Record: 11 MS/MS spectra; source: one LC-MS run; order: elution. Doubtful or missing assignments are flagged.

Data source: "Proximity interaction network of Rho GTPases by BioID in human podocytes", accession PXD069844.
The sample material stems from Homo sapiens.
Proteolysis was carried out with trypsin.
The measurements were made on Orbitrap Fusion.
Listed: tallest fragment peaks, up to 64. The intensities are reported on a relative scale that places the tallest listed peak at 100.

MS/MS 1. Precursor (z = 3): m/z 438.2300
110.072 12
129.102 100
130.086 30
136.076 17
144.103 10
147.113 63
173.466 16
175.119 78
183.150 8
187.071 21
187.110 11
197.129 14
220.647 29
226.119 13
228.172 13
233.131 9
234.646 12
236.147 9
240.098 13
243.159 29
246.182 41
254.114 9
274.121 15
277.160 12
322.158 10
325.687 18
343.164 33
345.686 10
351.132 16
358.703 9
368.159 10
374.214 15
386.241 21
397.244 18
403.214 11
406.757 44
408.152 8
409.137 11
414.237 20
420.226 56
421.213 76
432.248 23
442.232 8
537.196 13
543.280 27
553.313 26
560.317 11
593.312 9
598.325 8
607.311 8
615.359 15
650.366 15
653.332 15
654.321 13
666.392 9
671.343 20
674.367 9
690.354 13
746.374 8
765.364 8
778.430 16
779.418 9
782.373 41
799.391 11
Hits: {"VKDAVEQ[-17.0265]QGEVK": "55%", "VKDAVEQQ[-17.0265]GEVK": "20%", "another sequence or form": "25%"}
Annotation (best match): 147.113: y1, 246.182: y2, 432.248: y4, 671.343: y6, 607.311: y11++, 228.172: b2, 414.237: b4, 129.102: y1-H2O, 130.086: y1-NH3, 543.280: y5-NH3, 653.332: y6-H2O, 782.373: y7-H2O, 386.241: a4

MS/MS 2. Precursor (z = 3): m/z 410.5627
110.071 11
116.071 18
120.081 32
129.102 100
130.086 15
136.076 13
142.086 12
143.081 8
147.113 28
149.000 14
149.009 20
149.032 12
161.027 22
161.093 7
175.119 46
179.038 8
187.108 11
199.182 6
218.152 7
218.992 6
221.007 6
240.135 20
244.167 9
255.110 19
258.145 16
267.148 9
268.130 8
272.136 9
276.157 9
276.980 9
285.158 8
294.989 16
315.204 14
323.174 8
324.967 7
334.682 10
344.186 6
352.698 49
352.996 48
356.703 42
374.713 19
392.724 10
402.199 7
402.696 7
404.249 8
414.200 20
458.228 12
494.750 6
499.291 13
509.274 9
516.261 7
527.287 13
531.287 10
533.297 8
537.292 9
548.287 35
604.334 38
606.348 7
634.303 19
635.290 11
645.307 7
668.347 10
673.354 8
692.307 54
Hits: {"[+27.9949]-KQEIVAEKEK": "55%", "K[+27.9949]QEIVAEKEK": "25%", "another sequence or form": "20%"}
Annotation (best match): 147.113: y1, 276.157: y2, 404.249: y3, 533.297: y4, 267.148: y4++, 604.334: y5, 537.292: y9++, 285.158: b2, 143.081: b2++, 414.200: b3, 527.287: b4, 130.086: y1-NH3, 258.145: y2-H2O, 516.261: y4-NH3, 268.130: b2-NH3, 509.274: b4-H2O, 129.102: a1, 499.291: a4, 458.228: int AEKE

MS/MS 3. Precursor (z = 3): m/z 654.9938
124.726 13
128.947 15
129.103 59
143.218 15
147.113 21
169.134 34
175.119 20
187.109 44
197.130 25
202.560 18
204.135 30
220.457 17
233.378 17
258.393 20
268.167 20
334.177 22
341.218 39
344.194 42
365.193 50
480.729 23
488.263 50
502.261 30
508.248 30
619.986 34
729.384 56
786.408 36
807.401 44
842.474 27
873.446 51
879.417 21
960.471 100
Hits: {"K[+58.0055]FSKEEPVSSGPEEAVGK": "30%", "KFSK[+58.0055]EEPVSSGPEEAVGK": "5%", "another sequence or form": "65%"}
Annotation (best match): 147.113: y1, 204.135: y2, 729.384: y7, 365.193: y7++, 786.408: y8, 873.446: y9, 960.471: y10, 480.729: y10++, 334.177: b2, 807.401: b6, 502.261: b8++, 129.103: y1-H2O, 187.109: y2-NH3, 169.134: int PV-CO, 197.130: int PV

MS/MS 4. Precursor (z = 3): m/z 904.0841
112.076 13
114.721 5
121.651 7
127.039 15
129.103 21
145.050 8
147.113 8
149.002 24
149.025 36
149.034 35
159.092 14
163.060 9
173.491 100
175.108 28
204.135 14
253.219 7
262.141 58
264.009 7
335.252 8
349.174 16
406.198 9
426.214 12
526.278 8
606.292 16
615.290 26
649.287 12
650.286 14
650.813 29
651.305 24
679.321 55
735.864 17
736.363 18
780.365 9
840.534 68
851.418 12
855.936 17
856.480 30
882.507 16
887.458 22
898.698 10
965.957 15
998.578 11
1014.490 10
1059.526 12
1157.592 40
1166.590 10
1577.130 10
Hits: {"RVEHNQSYSQAGITETEWTSGSS[+27.9949]K": "30%", "RVEHNQSYSQAGITETEWTSGS[+27.9949]SK": "5%", "another sequence or form": "65%"}
Annotation (best match): 147.113: y1, 262.141: y2, 349.174: y3, 406.198: y4, 780.365: y7, 851.418: b7, 426.214: b7++, 1014.490: b8, 615.290: b10++, 650.813: b11++, 679.321: b12++, 735.864: b13++, 965.957: b17++, 129.103: y1-H2O, 606.292: b10-H2O++, 159.092: immonium W, 736.363: b13++ isotope

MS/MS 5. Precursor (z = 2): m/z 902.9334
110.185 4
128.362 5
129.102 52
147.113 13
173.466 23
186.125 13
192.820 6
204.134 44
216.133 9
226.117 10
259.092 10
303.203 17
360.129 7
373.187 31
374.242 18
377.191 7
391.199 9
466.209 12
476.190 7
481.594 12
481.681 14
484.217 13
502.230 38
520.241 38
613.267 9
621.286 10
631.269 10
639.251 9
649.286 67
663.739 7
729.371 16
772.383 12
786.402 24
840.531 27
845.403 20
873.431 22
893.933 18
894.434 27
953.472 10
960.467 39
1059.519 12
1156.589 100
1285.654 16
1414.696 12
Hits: {"[+27.9949]-FSKEEPVSSGPEEAVGK": "80%", "FS[+27.9949]KEEPVSSGPEEAVGK": "10%"}
Protein match: Nucleolar protein 56 (NOP56, O00567)
Annotation (best match): 147.113: y1, 204.134: y2, 303.203: y3, 374.242: y4, 729.371: y7, 786.402: y8, 873.431: y9, 960.467: y10, 1059.519: y11, 1156.589: y12, 391.199: b3, 520.241: b4, 649.286: b5, 845.403: b7, 129.102: y1-H2O, 186.125: y2-H2O, 373.187: b3-H2O, 502.230: b4-H2O, 631.269: b5-H2O, 621.286: a5, 893.933: parent-H2O++, 894.434: parent-NH3++, 216.133: int SK, 259.092: int EE

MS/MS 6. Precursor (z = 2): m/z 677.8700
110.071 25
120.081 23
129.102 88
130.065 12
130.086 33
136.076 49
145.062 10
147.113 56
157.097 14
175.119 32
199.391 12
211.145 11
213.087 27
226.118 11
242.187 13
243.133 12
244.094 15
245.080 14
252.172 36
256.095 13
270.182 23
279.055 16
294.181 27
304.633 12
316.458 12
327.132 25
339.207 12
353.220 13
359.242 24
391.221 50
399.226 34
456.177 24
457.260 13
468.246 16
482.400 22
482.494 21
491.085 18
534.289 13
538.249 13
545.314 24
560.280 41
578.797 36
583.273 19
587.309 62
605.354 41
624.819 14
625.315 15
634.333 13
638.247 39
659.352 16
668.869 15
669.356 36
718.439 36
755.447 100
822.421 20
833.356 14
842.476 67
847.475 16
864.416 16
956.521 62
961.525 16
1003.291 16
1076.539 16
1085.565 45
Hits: {"[+27.9949]-KLENSPLGEALR": "50%", "K[+27.9949]LENSPLGEALR": "5%", "another sequence or form": "45%"}
Annotation (best match): 175.119: y1, 359.242: y3, 755.447: y7, 842.476: y8, 956.521: y9, 1085.565: y10, 157.097: b1, 270.182: b2, 399.226: b3, 252.172: b2-H2O, 583.273: b5-NH3, 129.102: a1, 242.187: a2, 668.869: parent-H2O++, 669.356: parent-NH3++, 468.246: int PLGEA

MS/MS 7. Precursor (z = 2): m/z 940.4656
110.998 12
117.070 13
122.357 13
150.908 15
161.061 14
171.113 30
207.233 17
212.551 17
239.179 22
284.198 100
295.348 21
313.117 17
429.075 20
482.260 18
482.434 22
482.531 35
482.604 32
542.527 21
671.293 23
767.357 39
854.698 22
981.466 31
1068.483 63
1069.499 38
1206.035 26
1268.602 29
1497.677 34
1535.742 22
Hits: {"VALVNDSLSDVTS[+27.9949]TTSSR": "10%", "VALVNDSLSDVTSTTS[+27.9949]SR": "10%", "VALVNDSLSDVTSTTSS[+27.9949]R": "10%", "another sequence or form": "70%"}
Annotation (best match): 767.357: y7, 981.466: y9, 1068.483: y10, 1268.602: y12, 1497.677: y14, 171.113: b2, 284.198: b3

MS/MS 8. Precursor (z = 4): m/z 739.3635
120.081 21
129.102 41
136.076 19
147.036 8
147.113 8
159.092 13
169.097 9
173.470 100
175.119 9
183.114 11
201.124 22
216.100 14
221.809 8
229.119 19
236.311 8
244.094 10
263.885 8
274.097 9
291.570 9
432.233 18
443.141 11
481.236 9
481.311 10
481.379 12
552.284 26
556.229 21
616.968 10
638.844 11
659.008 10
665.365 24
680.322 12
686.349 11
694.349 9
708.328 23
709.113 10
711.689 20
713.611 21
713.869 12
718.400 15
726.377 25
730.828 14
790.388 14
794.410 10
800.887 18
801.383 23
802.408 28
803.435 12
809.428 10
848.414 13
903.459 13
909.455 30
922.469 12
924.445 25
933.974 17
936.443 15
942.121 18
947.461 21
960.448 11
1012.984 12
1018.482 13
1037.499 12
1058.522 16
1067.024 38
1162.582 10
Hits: {"IDGTDKATQDSDTVKLEVDQELSNGFK isolated at M+1": "90%"}
Share of listed intensity explained: 31%; Protein match: Torsin-1A-interacting protein 1 (TOR1AIP1, Q5JTV8); Order taken from the database: G3-K6, A7-T8, Q9-T13, V14-E17, S23-F26
Annotation: 147.113: y1, 552.284: y5, 665.365: y6, 794.410: y7, 922.469: y8, 1037.499: y9, 803.435: y14++, 1162.582: y21++, 947.461: y26+++, 229.119: b2, 802.408: b8, 909.455: b17++, 801.383: b22+++, 936.443: b26+++, 129.102: y1-H2O, 201.124: a2, 120.081: immonium F

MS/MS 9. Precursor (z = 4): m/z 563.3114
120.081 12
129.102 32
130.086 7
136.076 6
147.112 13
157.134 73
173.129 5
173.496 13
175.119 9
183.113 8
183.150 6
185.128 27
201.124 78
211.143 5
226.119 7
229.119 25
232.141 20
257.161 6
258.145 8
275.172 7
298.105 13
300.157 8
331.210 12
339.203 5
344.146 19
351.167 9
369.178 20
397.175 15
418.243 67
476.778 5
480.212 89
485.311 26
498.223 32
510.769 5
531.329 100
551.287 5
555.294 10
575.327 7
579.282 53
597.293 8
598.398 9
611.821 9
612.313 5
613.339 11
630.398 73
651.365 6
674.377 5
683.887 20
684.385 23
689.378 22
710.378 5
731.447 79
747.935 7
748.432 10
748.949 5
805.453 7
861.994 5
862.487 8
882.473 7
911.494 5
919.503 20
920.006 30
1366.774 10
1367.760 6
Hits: {"ALDIDLDKPLADS[+27.9949]EKLPIQK": "50%", "ALDIDLDKPLADSEK[+27.9949]LPIQK": "35%", "another sequence or form": "15%"}
Protein match: AP-3 complex subunit delta-1 (AP3D1, O14617)
Annotation (best match): 147.112: y1, 275.172: y2, 485.311: y4, 598.398: y5, 1366.774: y12, 683.887: y12++, 747.935: y13++, 805.453: y14++, 861.994: y15++, 919.503: y16++, 613.339: y16+++, 689.378: y18+++, 185.128: b2, 300.157: b3, 129.102: y1-H2O, 130.086: y1-NH3, 257.161: y2-H2O, 258.145: y2-NH3, 476.778: y8-H2O++, 157.134: a2, 339.203: int PIQ, 344.146: int DID, 684.385: y12++ isotope, 748.432: y13++ isotope, 920.006: y16++ isotope

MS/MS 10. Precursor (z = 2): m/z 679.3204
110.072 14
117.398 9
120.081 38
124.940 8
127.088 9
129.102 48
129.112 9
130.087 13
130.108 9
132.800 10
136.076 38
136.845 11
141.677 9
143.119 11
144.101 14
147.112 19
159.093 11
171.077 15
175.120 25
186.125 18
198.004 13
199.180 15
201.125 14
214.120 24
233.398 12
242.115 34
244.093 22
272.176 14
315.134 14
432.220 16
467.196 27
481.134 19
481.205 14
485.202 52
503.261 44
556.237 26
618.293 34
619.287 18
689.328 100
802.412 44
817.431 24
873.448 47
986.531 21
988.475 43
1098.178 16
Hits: {"[+27.9949]-NVQDAIADAEQR": "90%"}
Share of listed intensity explained: 53%; Protein match: Keratin, type II cytoskeletal 2 epidermal (KRT2, P35908); Order taken from the database: N1-V2, E10-Q11
Annotation: 175.120: y1, 432.220: y3, 503.261: y4, 618.293: y5, 689.328: y6, 802.412: y7, 873.448: y8, 988.475: y9, 242.115: b2, 485.202: b4, 556.237: b5, 467.196: b4-H2O, 214.120: a2, 244.093: int QD, 315.134: int QDA

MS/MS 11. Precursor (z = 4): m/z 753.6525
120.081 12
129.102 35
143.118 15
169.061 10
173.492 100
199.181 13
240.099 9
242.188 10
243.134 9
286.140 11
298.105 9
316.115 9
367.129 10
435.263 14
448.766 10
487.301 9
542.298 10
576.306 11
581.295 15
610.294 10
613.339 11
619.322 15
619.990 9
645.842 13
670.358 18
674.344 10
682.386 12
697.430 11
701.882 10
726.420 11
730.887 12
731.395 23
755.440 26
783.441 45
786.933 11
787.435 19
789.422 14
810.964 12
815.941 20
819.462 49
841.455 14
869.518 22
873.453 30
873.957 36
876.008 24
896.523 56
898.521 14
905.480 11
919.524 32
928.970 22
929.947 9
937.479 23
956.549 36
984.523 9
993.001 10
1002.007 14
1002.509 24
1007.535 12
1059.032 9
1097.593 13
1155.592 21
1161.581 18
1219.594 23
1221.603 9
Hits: unassigned